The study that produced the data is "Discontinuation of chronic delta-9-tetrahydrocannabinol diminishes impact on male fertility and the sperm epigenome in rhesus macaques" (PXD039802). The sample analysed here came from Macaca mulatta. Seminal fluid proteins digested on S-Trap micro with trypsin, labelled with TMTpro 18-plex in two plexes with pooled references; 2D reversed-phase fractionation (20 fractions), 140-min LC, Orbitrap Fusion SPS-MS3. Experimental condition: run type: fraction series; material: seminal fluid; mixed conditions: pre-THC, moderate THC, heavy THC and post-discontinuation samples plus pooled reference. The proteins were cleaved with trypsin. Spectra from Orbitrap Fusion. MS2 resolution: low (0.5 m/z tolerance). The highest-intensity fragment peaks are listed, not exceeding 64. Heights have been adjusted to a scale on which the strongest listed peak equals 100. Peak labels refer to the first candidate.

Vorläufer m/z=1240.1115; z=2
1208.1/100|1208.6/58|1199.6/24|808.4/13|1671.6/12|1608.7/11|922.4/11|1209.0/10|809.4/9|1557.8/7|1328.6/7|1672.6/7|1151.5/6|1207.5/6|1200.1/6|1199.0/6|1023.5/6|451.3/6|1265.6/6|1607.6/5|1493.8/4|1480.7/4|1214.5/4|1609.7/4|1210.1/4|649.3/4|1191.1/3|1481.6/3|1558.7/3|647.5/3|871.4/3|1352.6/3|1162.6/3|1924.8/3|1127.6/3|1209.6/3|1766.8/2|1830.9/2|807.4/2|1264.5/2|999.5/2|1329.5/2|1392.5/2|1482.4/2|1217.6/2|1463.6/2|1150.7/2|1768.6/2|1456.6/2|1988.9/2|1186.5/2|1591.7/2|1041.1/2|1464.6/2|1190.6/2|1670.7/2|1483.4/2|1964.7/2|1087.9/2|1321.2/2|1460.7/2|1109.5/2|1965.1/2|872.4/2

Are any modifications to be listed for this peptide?
Yes, a TMTpro tag on the N-terminus, carbamidomethylation on C5, carbamidomethylation on C13, oxidation on M14 and a TMTpro tag on K16.

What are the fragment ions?
y1 +K(+304.21) (451.3), y4 +C(+57.02)M(+15.99)L (871.4), y5 +Q (999.5), y6 +Q (1127.6), y7 +S (1214.5), y8 +N (1328.6), y10 +TQ (1557.8), y12 +C(+57.02)I (1830.9), b4 (649.3), b6 +C(+57.02)I (922.4), b7 +T (1023.5), b8 +Q (1151.5), b9 +N (1265.6), b10 +S (1352.6), b11 +Q (1480.7), b12 +Q (1608.7), y6-H2O (1109.5), b11-NH3 (1463.6), b12-NH3 (1591.7), y4 13C (872.4), y8 13C (1329.5), b11-NH3 13C (1464.6), b11 13C (1481.6), y10 13C (1558.7), b12 13C (1609.7)

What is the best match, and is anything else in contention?
(+304.21)-GEGTC(+57.02)ITQNSQQC(+57.02)M(+15.99)LK(+304.21)
Posterior probability: 99%
Other possibilities: none

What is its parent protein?
Acrosomal vesicle protein 1 (ACRV1, F6VYA2), residues 225 to 240; the same sequence is also encoded elsewhere (other genes: 1).

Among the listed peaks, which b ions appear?
b4, b6, b7, b8, b9, b10, b11 and b12.